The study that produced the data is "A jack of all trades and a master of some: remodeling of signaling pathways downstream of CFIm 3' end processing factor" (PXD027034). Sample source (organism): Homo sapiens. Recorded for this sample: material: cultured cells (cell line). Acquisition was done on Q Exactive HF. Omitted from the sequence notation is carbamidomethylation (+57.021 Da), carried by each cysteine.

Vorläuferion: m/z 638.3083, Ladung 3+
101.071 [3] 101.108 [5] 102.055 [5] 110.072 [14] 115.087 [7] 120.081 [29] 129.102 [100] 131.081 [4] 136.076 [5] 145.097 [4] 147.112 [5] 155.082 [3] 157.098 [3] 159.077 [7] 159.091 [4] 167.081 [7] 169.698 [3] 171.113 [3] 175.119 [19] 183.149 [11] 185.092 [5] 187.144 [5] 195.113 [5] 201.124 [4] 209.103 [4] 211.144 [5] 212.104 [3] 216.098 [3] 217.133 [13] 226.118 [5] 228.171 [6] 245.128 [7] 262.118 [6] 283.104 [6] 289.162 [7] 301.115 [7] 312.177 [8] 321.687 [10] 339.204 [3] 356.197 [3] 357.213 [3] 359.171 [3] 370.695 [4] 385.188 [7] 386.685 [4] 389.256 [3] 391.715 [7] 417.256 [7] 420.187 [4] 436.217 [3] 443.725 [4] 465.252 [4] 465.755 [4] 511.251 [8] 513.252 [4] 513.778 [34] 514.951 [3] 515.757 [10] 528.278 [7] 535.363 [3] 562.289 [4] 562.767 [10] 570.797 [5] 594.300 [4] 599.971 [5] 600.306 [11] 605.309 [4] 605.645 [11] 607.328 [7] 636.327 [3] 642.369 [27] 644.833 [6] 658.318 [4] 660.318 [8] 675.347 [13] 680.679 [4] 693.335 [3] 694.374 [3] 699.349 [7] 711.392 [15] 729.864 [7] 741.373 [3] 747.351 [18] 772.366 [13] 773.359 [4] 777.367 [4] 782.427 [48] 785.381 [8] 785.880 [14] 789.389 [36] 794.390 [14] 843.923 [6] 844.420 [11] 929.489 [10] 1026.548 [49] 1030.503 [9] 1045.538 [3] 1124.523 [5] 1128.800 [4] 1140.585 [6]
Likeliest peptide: KVEGNFNPFAS[+79.9663]PQKNR, almost certain, 99%
PTMs: phosphorylation on S11
Calculated mass: 1911.8993 Da
Precursor error: +2.0 ppm
Bonds covered: 10 of 15
Protein's organism: Homo sapiens
Measured neutral mass: 1911.903 Da
Order taken from the database: K1-V2, G4-N5, F9-S11, P12-Q13
Matched peaks: Imm-Q 101.071 | a_1 101.108 | Imm-E 102.055 | Imm-F 120.081 | y_1 175.119 | b_2-NH3 211.144 | internal NP 212.104 | internal PF-CO 217.133 | internal PQ 226.118 | b_2 228.171 | internal PF 245.128 | internal NF 262.118 | internal EGN-H2O 283.104 | y_2 289.162 | internal EGN 301.115 | y_5^2 321.687 | b_3-H2O 339.204 | y_6-H3PO4^2 356.197 | b_3 357.213 | internal FNP 359.171 | b_7-NH3^2 386.685 | y_7-H3PO4^2 391.715 | y_3 417.256 | b_8^2 443.725 | y_8-H3PO4^2 465.252 | y_8-H3PO4^2+i 465.755 | b_5-NH3 511.251 | y_9-H3PO4^2 513.778 | b_5 528.278 | y_9^2 562.767 | y_10-H3PO4^2 570.797 | precursor-H3PO4^3 605.645 | y_5 642.369 | b_6-NH3 658.318 | b_6 675.347 | y_6-H3PO4 711.392 | y_13-H3PO4^2 729.864 | b_7-NH3 772.366 | b_7-NH3+i 773.359 | y_7-H3PO4 782.427 | b_7 789.389 | y_14-H3PO4^2 794.390 | y_15-H3PO4^2 843.923 | y_15-H3PO4^2+i 844.420 | y_8-H3PO4 929.489 | y_9-H3PO4 1026.548 | y_9 1124.523 | y_10-H3PO4 1140.585